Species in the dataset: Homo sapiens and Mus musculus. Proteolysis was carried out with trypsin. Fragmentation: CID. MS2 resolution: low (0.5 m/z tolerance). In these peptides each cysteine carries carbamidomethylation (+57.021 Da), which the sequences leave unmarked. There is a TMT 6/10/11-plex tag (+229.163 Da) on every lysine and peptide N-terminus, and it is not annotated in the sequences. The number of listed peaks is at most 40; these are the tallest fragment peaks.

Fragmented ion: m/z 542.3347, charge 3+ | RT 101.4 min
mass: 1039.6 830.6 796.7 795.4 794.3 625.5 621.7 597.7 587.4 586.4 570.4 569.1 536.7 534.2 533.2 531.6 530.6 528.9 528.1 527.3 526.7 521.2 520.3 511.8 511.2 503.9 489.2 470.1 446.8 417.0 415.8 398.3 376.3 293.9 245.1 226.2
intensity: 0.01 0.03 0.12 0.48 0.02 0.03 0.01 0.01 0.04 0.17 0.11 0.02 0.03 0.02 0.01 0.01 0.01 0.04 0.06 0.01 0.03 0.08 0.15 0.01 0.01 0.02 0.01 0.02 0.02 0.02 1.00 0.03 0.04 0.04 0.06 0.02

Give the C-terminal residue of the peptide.
That is lysine (K).

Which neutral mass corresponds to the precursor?
Taking the proton mass 1.00728 off the m/z and then multiplying by 3 gives 1623.982 Da.

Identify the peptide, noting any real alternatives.
QVLPQPM[Oxidation]PIK - 99%

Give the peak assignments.
ion	m/z
y2++	245.1
y3++	293.9
y1	376.3
b5++	398.3
y5++	415.8
b6++	446.8
b7++	520.3
b3	570.4
y3	586.4
y3 M+1	587.4
b5	795.4
y5	830.6
b7	1039.6

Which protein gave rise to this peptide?
Rabphilin-3A (RPH3A, Q9Y2J0, Homo sapiens), residues 164 to 173 (other genes whose proteins hold it: 1).

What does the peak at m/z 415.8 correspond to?
Assignment for m/z 415.8: y5++, i.e. the last 5 residues (PMPIK), charge 2+.

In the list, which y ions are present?
y1, y2, y3 and y5.